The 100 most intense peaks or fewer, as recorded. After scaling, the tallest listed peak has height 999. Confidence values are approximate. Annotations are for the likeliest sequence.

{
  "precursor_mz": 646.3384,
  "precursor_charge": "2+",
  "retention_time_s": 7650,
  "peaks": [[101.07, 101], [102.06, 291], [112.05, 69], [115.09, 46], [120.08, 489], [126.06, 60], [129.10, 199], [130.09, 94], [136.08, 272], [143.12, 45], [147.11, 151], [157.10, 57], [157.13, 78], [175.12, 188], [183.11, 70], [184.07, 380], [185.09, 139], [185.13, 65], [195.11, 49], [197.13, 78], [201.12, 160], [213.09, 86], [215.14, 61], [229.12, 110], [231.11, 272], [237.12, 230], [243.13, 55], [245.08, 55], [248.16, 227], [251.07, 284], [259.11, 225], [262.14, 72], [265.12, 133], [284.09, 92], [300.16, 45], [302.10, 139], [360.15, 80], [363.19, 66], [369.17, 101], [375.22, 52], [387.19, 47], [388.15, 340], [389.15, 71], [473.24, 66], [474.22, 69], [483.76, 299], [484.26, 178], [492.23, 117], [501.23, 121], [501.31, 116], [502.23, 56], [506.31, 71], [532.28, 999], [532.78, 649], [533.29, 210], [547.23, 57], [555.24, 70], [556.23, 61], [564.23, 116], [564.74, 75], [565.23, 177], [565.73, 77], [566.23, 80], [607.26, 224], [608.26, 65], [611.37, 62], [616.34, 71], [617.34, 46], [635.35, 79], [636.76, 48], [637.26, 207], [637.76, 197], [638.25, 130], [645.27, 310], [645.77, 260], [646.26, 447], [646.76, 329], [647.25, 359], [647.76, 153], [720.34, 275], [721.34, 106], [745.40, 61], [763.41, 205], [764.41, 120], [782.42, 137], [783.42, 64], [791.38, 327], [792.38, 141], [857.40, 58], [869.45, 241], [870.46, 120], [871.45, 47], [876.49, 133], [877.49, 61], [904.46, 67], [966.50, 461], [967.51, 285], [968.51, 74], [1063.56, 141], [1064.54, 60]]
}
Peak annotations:
532.28  y9 2+
532.78  y9 2+ iso1
120.08  imm(F)
966.50  y8
483.76  y8 2+
102.06  imm(E)
967.51  y8 iso1
869.45  y7
533.29  y9 2+ iso2
175.12  y1
484.26  y8 2+ iso1
201.12  a2
1063.56  y9
782.42  y6
870.46  y7 iso1
229.12  b2
635.35  y5
968.51  y8 iso2
506.31  y4
783.42  y6 iso1
857.40  b8
617.34  y5-H2O
Match: LDPPSFEALFR
Certainty: secure
Calculated mass: 1290.6608 Da
Intensity explained: 34%
Bonds covered: 8 of 10
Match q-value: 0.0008
Protein match: EF-hand domain-containing protein (D9Q98_008522, A0A9D4TIB3)
Protein positions: 106-116

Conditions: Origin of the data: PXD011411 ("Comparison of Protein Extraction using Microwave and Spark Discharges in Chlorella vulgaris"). Organism: Chlorella vulgaris. Sample conditions: material: whole cells; treatment: spark discharge; extract: pellet; time: directly processed. The proteins were cleaved with trypsin. Tandem mass spectra were obtained on Q Exactive by means of HCD fragmentation.